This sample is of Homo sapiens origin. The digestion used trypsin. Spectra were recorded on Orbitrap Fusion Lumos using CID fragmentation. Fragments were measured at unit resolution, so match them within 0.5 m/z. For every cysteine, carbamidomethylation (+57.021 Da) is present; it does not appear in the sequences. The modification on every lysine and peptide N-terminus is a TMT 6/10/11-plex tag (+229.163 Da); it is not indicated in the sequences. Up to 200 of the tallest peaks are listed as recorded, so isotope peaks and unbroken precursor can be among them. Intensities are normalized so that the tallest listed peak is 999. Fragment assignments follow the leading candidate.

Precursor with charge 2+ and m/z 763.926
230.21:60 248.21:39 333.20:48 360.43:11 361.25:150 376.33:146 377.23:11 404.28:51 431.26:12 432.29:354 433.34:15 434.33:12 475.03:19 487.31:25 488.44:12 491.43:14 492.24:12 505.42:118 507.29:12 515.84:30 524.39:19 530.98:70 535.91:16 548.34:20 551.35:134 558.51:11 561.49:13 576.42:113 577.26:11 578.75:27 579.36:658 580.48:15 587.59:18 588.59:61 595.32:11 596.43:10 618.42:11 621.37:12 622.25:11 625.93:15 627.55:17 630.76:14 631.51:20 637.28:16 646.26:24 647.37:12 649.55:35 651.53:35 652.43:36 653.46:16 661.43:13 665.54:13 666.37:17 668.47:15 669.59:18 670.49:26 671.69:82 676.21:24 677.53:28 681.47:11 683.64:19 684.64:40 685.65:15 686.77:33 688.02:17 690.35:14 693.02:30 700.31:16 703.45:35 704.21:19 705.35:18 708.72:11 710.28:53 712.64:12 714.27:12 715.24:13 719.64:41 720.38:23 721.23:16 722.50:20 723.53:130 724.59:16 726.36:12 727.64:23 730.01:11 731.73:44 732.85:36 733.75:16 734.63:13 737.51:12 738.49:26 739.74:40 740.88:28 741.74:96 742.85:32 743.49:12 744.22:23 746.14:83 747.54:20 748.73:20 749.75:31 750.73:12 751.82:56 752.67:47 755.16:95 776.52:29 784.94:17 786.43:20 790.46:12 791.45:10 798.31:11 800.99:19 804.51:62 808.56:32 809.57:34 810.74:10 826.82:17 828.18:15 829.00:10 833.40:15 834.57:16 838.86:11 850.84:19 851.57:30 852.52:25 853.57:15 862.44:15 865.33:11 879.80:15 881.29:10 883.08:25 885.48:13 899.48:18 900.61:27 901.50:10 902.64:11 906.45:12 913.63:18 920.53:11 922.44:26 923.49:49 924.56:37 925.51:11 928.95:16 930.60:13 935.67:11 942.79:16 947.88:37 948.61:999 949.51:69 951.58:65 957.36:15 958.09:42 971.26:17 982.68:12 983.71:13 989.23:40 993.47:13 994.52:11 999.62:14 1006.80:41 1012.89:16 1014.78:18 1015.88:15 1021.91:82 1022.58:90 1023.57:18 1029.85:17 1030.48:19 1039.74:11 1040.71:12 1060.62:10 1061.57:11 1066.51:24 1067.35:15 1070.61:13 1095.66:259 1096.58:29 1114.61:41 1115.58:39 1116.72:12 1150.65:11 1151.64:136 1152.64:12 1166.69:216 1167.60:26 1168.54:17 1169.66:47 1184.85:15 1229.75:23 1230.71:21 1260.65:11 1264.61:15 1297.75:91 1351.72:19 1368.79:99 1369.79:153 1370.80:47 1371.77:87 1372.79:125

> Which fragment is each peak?
  948.61 y6+
  579.36 b3+
  432.29 b2+
  1095.66 y7+
  1166.69 y8+
  361.25 b1+
  376.33 y1+
  1151.64 b8+
  551.35 a3+
  723.53 y4+
  505.42 y2+
  576.42 y3+
  755.16 p-H2O++
  1022.58 b7+
  949.51 y6+ 13C
  951.58 b6+
  804.51 b5+
  404.28 a2+
  333.20 a1+
  851.57 y5+
  776.52 a5+
  1096.58 y7+ 13C
  1167.60 y8+ 13C
  487.31 y2-H2O+
  1023.57 b7+ 13C
  724.59 y4+ 13C
  433.34 b2+ 13C
  580.48 b3+ 13C
  1152.64 b8+ 13C
  577.26 y3+ 13C
  377.23 y1+ 13C

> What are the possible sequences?
MAFPQFAEK
Reliability: 99%

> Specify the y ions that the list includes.
y1, y2, y3, y4, y5, y6, y7 and y8.